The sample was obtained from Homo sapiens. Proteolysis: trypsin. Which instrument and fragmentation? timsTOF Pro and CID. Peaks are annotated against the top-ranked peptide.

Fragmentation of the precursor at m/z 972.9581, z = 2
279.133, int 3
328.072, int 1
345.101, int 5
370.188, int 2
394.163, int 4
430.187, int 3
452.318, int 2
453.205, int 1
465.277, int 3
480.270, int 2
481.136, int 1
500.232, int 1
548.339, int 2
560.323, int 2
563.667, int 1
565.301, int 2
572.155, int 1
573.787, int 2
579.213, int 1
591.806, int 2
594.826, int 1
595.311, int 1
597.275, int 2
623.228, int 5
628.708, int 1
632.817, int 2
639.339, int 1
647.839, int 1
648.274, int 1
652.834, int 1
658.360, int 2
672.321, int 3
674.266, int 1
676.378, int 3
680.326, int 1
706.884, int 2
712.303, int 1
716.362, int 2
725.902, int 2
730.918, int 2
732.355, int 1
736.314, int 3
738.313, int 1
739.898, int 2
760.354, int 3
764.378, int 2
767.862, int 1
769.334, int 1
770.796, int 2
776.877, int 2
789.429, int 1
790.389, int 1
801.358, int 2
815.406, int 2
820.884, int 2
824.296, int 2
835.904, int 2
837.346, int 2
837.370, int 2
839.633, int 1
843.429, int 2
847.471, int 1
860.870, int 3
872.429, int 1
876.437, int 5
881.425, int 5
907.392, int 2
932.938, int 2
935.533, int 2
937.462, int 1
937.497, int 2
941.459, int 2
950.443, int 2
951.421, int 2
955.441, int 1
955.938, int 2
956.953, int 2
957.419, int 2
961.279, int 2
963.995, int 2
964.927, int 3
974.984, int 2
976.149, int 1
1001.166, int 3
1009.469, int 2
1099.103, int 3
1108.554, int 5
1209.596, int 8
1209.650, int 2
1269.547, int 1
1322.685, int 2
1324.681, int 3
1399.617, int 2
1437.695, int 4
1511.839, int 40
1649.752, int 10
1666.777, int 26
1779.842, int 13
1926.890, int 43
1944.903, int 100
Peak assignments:
279.133 y2
1108.554 y10
1322.685 y12
623.228 b6
837.346 b8
1666.777 b16
652.834 y12-H2O++
1649.752 b16-NH3
1944.903 prec
Top hit: DSDAFSTLM(ox)PSSVKALM(ox)L [about even]
Measured neutral mass: 1943.902 Da